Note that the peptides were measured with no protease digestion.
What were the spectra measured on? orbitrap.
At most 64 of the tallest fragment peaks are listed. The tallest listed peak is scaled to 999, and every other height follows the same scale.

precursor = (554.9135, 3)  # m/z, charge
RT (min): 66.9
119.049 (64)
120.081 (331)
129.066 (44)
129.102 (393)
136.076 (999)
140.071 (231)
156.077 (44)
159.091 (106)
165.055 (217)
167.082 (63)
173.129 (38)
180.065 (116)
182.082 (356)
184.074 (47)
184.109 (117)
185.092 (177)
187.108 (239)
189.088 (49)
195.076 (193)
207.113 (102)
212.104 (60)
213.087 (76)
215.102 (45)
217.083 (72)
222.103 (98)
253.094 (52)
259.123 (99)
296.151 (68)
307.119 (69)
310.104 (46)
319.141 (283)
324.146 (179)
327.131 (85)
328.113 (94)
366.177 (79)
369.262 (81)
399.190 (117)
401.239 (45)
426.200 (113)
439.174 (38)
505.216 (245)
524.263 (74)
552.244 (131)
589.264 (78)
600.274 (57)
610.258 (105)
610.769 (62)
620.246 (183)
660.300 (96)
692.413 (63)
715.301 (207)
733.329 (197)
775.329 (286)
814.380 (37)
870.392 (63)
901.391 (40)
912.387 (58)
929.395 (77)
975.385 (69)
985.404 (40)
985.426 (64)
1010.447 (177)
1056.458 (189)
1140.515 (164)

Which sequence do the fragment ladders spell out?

For the precursor at m/z 554.9135 in charge state 3+, the neutral mass is 1661.719 Da.

y ladder from the C-terminus, baseline water + proton = 19.018:
y1 182.082: +163.064 = Y
y2 319.141: +137.059 = H
y3 505.216: +186.075 = W
y4 620.246: +115.030 = D
y5 733.329: +113.083 = L/I
y6 870.392: +137.063 = H
y7 985.426: +115.034 = D
y8 1056.458: +71.032 = A
Spacing between the final y ion and MH+: 606.27 = unidentified residues

Sequence with mass gaps: <gap 606.27>ADHLDWHY. L is written for L/I.

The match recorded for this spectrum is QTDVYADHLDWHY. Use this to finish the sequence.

QTDVY accounts for the 606.27 gap (calc. 606.265).
Whole peptide: calculated 1661.711 Da, measured 1661.719.

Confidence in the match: secure
Assigned peaks:
  136.076 imm Y
  159.091 imm W
  182.082 y1
  187.108 internal DV-CO
  189.088 internal TD-CO
  212.104 b2-H2O
  213.087 b2-NH3
  215.102 internal DV
  217.083 internal TD
  253.094 internal DH
  296.151 internal WH-CO
  319.141 y2
  324.146 internal WH
  327.131 b3-H2O
  328.113 b3-NH3
  366.177 internal DHL
  426.200 b4-H2O
  439.174 internal DWH
  505.216 y3
  589.264 b5-H2O
  610.258 y9^2+
  620.246 y4
  660.300 b6-H2O
  733.329 y5
  775.329 b7-H2O
  870.392 y6
  912.387 b8-H2O
  985.426 y7
  1056.458 y8
  1140.515 b10-H2O